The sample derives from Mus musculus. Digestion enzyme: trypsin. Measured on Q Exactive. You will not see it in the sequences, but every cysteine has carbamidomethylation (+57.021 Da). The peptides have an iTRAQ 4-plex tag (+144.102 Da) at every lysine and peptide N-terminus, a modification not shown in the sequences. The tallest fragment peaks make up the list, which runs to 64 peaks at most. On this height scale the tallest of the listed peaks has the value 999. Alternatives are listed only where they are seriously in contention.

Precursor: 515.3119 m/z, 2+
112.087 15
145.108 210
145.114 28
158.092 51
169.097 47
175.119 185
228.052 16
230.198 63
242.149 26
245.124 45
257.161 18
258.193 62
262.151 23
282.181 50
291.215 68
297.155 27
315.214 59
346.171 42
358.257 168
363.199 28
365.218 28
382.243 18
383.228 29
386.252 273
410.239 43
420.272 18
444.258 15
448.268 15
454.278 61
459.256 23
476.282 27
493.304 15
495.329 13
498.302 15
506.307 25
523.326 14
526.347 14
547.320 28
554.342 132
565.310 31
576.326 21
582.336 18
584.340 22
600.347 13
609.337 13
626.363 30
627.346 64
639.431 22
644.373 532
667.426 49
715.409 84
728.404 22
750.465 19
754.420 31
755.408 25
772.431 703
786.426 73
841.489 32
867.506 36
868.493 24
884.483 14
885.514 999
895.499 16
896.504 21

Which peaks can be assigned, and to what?
772.431 -> y8, 644.373 -> y6, 386.252 -> b3, 145.108 -> intact tag, 175.119 -> y1, 358.257 -> a3, 554.342 -> b5, 715.409 -> y7, 627.346 -> y6-NH3, 230.198 -> a1, 258.193 -> b1, 315.214 -> b2, 158.092 -> y1-NH3, 282.181 -> int. PAL, 667.426 -> b6, 169.097 -> int. AP, 245.124 -> y2-NH3, 346.171 -> y3-NH3, 754.420 -> y8-H2O, 626.363 -> y6-H2O, 383.228 -> int. PALT, 547.320 -> y5, 363.199 -> y3, 297.155 -> int. GAPA, 476.282 -> y4, 755.408 -> y8-NH3, 506.307 -> p-H2O(2+), 459.256 -> y4-NH3, 262.151 -> y2, 639.431 -> a6, 750.465 -> b7-H2O, 112.087 -> imm R-NH3, 526.347 -> a5

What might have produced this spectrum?
LGAPALTSR - 99%

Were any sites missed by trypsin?
No site was missed.

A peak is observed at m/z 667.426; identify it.
m/z 667.426 is assigned as b6, that is, the first 6 residues (LGAPAL), charge 1+.

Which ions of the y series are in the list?
y1, y2, y3, y4, y5, y6, y7 and y8.